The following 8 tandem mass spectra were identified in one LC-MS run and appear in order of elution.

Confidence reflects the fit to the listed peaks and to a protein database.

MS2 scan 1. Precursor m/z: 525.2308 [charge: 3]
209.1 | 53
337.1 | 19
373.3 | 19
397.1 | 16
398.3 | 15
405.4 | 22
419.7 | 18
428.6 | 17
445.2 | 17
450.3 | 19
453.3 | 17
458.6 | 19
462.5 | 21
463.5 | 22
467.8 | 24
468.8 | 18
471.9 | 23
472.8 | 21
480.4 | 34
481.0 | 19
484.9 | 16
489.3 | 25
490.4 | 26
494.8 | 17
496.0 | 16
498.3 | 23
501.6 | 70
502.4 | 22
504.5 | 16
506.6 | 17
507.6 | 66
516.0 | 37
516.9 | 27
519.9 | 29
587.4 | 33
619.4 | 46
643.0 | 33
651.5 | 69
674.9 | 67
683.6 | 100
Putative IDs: {"AHQAQNDTDDM[+15.9949]RR": 0.90}
Fragment assignments: y6 2+ 405.4, y8 2+ 519.9, y10 2+ 619.4, y11 2+ 683.6, y12 3+ 501.6, b2 209.1, b3 337.1

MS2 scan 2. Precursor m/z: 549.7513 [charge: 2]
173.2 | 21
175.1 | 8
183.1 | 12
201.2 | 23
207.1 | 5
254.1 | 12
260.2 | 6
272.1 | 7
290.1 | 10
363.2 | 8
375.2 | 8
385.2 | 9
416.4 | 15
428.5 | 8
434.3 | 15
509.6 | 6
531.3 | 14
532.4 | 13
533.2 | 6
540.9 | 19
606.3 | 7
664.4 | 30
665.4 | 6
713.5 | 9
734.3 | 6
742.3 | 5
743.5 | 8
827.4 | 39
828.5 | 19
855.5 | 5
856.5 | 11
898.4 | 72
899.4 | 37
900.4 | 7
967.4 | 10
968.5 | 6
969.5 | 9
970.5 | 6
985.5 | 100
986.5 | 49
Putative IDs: {"ISAYDDASEK": 0.99}
Fragment assignments: y3 363.2, y4 434.3, y6 664.4, y7 827.4, y8 898.4, y9 985.5, b2 201.2, b3 272.1, b6 665.4, y4-H2O 416.4, y5-H2O 531.3, y9-H2O 967.4, b2-H2O 183.1, b3-H2O 254.1, a2 173.2, p-H2O 2+ 540.9, y7 13C 828.5, y8 13C 899.4, y9-H2O 13C 968.5, y9 13C 986.5

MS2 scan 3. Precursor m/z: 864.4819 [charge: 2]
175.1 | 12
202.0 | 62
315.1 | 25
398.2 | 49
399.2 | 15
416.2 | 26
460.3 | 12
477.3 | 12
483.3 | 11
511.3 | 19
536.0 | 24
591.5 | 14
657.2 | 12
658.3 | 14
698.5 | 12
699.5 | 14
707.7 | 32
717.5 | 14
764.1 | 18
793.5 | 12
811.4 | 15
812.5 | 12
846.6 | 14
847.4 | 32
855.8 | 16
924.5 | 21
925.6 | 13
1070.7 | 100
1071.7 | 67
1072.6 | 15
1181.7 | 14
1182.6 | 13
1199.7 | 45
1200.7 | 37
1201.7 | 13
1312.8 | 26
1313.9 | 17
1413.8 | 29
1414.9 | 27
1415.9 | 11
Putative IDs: {"SNITIEPQKQESLLK": 0.99}
Fragment assignments: y4 460.3, y6 717.5, y9 1070.7, y9 2+ 536.0, y10 1199.7, y11 1312.8, y11 2+ 657.2, y12 1413.8, y12 2+ 707.7, y13 2+ 764.1, b2 202.0, b3 315.1, b4 416.2, b6 658.3, y6-H2O 699.5, y10-H2O 1181.7, y10-H2O 2+ 591.5, y12-H2O 2+ 698.5, b4-H2O 398.2, b5-H2O 511.3, p-H2O 2+ 855.8, y9 13C 1071.7, y10 13C 1200.7, y11 13C 1313.9, y12 13C 1414.9

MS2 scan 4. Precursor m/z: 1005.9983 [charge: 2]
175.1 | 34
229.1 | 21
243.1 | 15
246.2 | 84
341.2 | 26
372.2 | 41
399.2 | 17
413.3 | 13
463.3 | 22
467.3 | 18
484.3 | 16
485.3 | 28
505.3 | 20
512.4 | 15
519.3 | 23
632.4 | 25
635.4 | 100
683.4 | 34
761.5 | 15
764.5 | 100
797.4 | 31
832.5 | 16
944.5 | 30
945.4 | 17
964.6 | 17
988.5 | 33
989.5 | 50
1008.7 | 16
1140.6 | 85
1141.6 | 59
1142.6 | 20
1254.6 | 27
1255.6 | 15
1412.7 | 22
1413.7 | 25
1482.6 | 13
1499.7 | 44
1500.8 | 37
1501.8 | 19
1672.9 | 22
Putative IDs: {"VANNLSGTNPVFNGYATSGK": 0.90}
Fragment assignments: y5 463.3, y7 683.4, y8 797.4, y9 944.5, y11 1140.6, y12 1254.6, y14 1412.7, y15 1499.7, b4 399.2, b5 512.4, y15-NH3 1482.6, a5 484.3, y9 13C 945.4, y11 13C 1141.6, y12 13C 1255.6, y15 13C 1500.8

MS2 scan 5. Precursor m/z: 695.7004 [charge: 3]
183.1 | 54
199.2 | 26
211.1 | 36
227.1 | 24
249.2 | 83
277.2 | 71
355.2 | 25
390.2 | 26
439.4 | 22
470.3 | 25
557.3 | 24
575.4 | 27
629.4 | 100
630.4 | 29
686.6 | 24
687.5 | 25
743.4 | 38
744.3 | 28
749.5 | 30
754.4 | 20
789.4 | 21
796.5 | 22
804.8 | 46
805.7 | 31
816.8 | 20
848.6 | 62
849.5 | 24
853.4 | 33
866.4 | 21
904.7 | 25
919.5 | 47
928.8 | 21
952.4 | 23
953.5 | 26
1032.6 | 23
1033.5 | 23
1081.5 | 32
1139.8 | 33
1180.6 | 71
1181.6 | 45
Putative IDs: {"YLLSPEKDPDALNPTNLGK": 0.90}
Fragment assignments: y6 629.4, y7 743.4, y11 1139.8, y15 2+ 804.8, y16 2+ 848.6, b2 277.2, b3 390.2, b5-NH3 557.3, a2 249.2, y6 13C 630.4

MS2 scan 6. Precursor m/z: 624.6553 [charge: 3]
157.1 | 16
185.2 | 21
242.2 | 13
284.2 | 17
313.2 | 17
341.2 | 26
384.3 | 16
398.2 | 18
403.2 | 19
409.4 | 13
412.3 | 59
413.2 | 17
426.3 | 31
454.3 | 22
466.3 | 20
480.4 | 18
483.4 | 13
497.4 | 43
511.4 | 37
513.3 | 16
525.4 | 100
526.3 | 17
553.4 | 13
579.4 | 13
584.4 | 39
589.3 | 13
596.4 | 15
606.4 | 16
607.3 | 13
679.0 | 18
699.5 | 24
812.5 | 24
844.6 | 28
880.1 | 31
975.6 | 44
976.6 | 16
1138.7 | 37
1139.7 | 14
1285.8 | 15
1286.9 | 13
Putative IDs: {"IADSEAFYYLDAPLKR": 0.99}
Fragment assignments: y4 513.3, y5 584.4, y6 699.5, y7 812.5, y8 975.6, y9 1138.7, y10 1285.8, y11 2+ 679.0, y13 3+ 525.4, y14 2+ 844.6, y15 2+ 880.1, b2 185.2, y1-H2O or a2 157.1, y8 13C 976.6, y9 13C 1139.7, y10 13C 1286.9

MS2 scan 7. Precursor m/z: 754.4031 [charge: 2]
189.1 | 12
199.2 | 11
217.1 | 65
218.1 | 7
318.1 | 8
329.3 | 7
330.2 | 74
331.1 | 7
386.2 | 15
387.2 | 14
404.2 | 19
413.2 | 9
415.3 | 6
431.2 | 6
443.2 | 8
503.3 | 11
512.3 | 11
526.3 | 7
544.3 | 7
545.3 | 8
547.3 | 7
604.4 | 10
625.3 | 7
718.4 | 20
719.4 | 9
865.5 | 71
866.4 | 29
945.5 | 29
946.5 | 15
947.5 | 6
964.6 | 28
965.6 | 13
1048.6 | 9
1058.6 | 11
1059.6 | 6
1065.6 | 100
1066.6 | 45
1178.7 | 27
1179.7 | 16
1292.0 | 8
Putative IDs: {"SELITVFNTVQEK": 0.99}
Fragment assignments: y3 404.2, y4 503.3, y5 604.4, y6 718.4, y7 865.5, y8 964.6, y9 1065.6, y10 1178.7, b2 217.1, b3 330.2, b4 443.2, b5 544.3, y3-H2O 386.2, y9-NH3 1048.6, b2-H2O 199.2, b5-H2O 526.3, b6-H2O 625.3, a2 189.1, a4 415.3, y6 13C 719.4, y7 13C 866.4, y8 13C 965.6, y9 13C 1066.6, y10 13C 1179.7

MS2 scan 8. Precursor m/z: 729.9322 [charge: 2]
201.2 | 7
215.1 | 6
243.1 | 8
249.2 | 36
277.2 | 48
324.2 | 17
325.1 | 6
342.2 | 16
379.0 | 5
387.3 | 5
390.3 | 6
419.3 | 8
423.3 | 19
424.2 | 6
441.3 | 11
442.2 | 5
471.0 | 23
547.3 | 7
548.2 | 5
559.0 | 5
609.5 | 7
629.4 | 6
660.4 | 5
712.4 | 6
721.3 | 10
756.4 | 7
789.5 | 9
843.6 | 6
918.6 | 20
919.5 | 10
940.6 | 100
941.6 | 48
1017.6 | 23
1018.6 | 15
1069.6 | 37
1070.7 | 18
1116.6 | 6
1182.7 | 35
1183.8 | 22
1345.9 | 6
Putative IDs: {"IYIEPLTLEVIR": 0.99}
Fragment assignments: y3 387.3, y5 629.4, y7 843.6, y8 940.6, y8 2+ 471.0, y9 1069.6, y10 1182.7, y11 1345.9, b2 277.2, b3 390.3, a2 249.2, p-H2O 2+ 721.3, y8 13C 941.6, y9 13C 1070.7, y10 13C 1183.8

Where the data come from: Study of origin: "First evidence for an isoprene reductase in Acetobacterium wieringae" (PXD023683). An anaerobic enrichment culture dominated by Acetobacterium wieringae (with a minor Comamonas sp.) was grown on H2/bicarbonate with or without isoprene to find proteins involved in isoprene reduction to methylbutene. Label-free comparative metaproteomics of replicate cultures from both conditions was combined with metagenome-assembled genomes. Pooled cell aggregates bead-beaten, 30 kDa filter washed, FASP with DTT/iodoacetamide and trypsin; nanoLC C18 30 min gradient, Orbitrap Fusion Lumos positive ESI data-dependent acquisition, label-free. Recorded for this sample: organism: enrichment culture (Acetobacterium wieringae and Comamonas sp.); material: cells; medium: H2/bicarbonate minimal medium; treatment: no isoprene; time: 10 days. The digesting enzyme was trypsin. The instrument was Orbitrap Fusion Lumos, and the fragmentation method was HCD. Low-resolution MS/MS; allow 0.5 m/z on fragment masses.